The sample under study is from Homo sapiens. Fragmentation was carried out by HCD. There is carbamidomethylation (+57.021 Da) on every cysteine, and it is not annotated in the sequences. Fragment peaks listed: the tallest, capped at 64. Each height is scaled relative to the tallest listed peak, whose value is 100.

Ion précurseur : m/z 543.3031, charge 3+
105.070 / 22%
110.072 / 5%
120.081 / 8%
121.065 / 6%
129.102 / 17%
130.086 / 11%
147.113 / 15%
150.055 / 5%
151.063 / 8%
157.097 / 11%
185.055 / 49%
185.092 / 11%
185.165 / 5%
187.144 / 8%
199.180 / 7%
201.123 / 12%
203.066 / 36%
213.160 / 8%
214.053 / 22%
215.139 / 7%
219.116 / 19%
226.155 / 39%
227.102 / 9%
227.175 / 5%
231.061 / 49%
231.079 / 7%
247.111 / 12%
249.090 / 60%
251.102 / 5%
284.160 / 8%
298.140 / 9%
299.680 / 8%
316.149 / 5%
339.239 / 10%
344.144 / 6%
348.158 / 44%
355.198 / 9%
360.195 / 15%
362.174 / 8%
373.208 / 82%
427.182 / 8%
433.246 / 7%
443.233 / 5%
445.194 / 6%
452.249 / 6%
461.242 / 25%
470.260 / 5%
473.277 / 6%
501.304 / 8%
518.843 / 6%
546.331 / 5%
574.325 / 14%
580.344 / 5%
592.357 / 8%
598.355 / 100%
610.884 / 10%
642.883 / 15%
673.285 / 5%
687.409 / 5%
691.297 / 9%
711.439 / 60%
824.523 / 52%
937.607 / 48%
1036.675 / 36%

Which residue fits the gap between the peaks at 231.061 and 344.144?
The difference is 113.083, which corresponds to leucine or isoleucine (L/I), residue mass 113.084.

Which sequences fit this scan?
DDITM(+15.99)VLILPKPEK
Assignment confidence: 99%
Other candidates: none found

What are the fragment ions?
y5: 598.355
y3: 373.208
int(TM(+15.99)): 249.090
y6: 711.439
y7: 824.523
b2: 231.061
y8: 937.607
int(TM(+15.99)V): 348.158
int(PK): 226.155
y9: 1036.675
a2: 203.066
int(ITM(+15.99)V): 461.242
int(M(+15.99)V-CO): 219.116
y1-H2O: 129.102
y11^2+: 642.883
int(M(+15.99)VL): 360.195
y1: 147.113
int(M(+15.99)V): 247.111
y1-NH3: 130.086
y11-CH4SO^2+: 610.884
int(LPK): 339.239
b6: 691.297
int(PE): 227.102
y3-H2O: 355.198
y4: 501.304
y5^2+: 299.680
int(IT-CO): 187.144
b4-H2O: 427.182
y10^2+: 592.357
int(ITM(+15.99)): 362.174
int(VL): 213.160
int(IT): 215.139
int(LI-CO): 199.180
int(TM(+15.99)-H2O): 231.079
int(PKPE): 452.249
b3: 344.144
y9^2+: 518.843
b4: 445.194
int(M(+15.99)VLI): 473.277
int(VL-CO): 185.165
int(LI): 227.175
y5-H2O: 580.344
a3: 316.149
b6-H2O: 673.285

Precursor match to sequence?
The expected m/z is 543.3040, making the error -1.7 ppm.

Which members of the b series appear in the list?
b2, b3, b4 and b6.